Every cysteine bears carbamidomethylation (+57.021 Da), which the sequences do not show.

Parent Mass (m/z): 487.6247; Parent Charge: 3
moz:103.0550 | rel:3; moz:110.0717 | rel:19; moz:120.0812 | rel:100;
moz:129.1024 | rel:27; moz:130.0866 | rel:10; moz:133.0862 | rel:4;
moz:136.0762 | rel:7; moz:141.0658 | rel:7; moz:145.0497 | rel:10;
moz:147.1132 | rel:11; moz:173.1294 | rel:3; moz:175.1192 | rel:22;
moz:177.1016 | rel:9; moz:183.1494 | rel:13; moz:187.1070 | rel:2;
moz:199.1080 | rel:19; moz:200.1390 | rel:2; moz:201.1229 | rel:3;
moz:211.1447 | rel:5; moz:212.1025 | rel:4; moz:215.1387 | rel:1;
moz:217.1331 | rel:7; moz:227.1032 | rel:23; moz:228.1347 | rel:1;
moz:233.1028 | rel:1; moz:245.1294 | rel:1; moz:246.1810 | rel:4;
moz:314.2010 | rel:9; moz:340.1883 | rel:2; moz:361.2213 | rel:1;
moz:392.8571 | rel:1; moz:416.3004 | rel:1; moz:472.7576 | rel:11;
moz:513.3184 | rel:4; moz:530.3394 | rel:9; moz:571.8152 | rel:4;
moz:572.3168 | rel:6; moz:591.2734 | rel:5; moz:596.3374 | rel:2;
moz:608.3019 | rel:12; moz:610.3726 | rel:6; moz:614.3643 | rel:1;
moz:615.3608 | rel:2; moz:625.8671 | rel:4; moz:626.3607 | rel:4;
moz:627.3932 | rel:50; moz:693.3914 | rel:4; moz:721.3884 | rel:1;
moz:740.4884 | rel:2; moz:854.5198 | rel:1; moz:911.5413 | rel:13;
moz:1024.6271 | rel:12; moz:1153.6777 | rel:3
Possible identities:
- IPPELGNLPNLKR (0.99)
Chemical formula: C66H113N19O18
Intensity explained: 36%
Bonds covered: 10 of 12
Observed mass: 1459.852 Da
Order not shown by the fragments: I1-P2, L11-K12
Assigned peaks:
ion	m/z
y1	175.1192
y3	416.3004
y4	530.3394
y5	627.3932
y5 2+	314.2010
y6	740.4884
y7	854.5198
y8	911.5413
y9	1024.6271
y10	1153.6777
y11 2+	625.8671
b2	211.1447
b7	721.3884
y3-NH3 2+	200.1390
y4-NH3	513.3184
y5-NH3	610.3726
a2	183.1494
a7	693.3914
internal PEL	340.1883
internal PPELGN	608.3019

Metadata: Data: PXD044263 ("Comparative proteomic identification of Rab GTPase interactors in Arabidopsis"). Derived from Arabidopsis thaliana. Conditions of this sample: strain: Col-0; material: roots; treatment: naphthyl acetic acid; dose: 5 µM; time: 3 days after treatment (17 days growth); medium: 0.3x Murashige and Skoog, 1% sucrose, liquid; extract: anti-GFP co-immunoprecipitation of crosslinked microsomes. Peptides were generated by digestion with trypsin. Acquired on Q Exactive.